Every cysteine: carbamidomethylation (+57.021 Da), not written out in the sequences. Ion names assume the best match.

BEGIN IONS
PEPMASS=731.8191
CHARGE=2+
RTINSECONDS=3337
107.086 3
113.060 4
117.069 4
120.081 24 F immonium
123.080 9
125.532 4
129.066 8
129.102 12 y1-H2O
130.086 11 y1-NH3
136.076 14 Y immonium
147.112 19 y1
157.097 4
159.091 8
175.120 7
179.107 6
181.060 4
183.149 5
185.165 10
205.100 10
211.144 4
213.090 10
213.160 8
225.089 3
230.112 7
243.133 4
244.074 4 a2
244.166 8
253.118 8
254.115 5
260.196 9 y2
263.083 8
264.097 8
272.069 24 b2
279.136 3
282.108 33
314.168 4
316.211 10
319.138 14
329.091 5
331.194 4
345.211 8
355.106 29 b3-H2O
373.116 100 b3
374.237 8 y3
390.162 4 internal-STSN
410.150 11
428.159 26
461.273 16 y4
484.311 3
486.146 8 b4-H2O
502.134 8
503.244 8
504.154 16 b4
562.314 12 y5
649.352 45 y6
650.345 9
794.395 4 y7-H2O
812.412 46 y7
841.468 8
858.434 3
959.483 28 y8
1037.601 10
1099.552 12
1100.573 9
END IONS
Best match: (pyro)-QCTMFYSTSNIK
Posterior probability: 99%
Mods: cyclisation to pyroglutamate on the N-terminus
Molecular formula: C63H95N15O21S2
Mass error: -2.2 ppm
Cleavages seen: 10 of 11
Measured neutral mass: 1461.624 Da
Stretches of unproven order: Q1-C2

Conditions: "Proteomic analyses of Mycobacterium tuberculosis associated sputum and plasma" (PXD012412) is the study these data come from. The study's record names Mycobacterium tuberculosis and Homo sapiens. Sample details: material: blood plasma; extract: FASP tryptic digest. The protease used was trypsin. MS2 spectra: HCD, acquired on Q Exactive.